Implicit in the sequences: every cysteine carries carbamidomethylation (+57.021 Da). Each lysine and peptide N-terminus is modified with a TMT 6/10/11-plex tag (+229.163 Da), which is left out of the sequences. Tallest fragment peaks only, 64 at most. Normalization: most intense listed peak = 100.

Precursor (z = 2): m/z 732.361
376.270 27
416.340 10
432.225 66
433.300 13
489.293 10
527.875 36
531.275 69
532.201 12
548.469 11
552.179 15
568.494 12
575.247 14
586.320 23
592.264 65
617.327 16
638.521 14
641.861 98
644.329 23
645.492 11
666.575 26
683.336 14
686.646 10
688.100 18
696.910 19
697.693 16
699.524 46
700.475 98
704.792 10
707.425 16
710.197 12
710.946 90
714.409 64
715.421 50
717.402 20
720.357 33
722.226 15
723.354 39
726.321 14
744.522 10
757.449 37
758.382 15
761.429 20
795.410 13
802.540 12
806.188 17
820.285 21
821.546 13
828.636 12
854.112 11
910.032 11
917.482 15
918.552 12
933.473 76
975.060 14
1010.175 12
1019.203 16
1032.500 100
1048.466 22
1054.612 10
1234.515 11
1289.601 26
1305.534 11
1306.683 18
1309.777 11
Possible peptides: {"WDLICDQER": "firm, 99%"}
PTMs: only the fixed ones | Molecular formula: C60[13C]4H99N16[15N]O20S | Theoretical neutral mass: 1462.7078 Da | Bond coverage: 6 of 8 | Protein match: Formin-like protein 3 (FMNL3, Q8IVF7) | Residues: 64-72 | Residues whose order the peaks leave open: Q7-E8
Interpreted peaks:
376.270 27 ?
416.340 10 ?
432.225 66 y3+
433.300 13 ?
489.293 10 ?
527.875 36 ?
531.275 69 b2+
532.201 12 ?
548.469 11 ?
552.179 15 ?
568.494 12 ?
575.247 14 ?
586.320 23 ?
592.264 65 ?
617.327 16 ?
638.521 14 ?
641.861 98 ?
644.329 23 ?
645.492 11 ?
666.575 26 ?
683.336 14 ?
686.646 10 ?
688.100 18 ?
696.910 19 ?
697.693 16 ?
699.524 46 ?
700.475 98 ?
704.792 10 ?
707.425 16 ?
710.197 12 ?
710.946 90 ?
714.409 64 ?
715.421 50 ?
717.402 20 ?
720.357 33 ?
722.226 15 ?
723.354 39 prec-H2O++
726.321 14 ?
744.522 10 ?
757.449 37 b4+
758.382 15 ?
761.429 20 ?
795.410 13 ?
802.540 12 ?
806.188 17 ?
820.285 21 ?
821.546 13 ?
828.636 12 ?
854.112 11 ?
910.032 11 ?
917.482 15 b5+
918.552 12 ?
933.473 76 y7+
975.060 14 ?
1010.175 12 ?
1019.203 16 ?
1032.500 100 b6+
1048.466 22 y8+
1054.612 10 ?
1234.515 11 ?
1289.601 26 b8+
1305.534 11 ?
1306.683 18 ?
1309.777 11 ?

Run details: Organism of origin: Homo sapiens. The sample: fraction: 2. Proteins were proteolysed with trypsin. Mass spectrometer Orbitrap Fusion Lumos, fragmentation CID.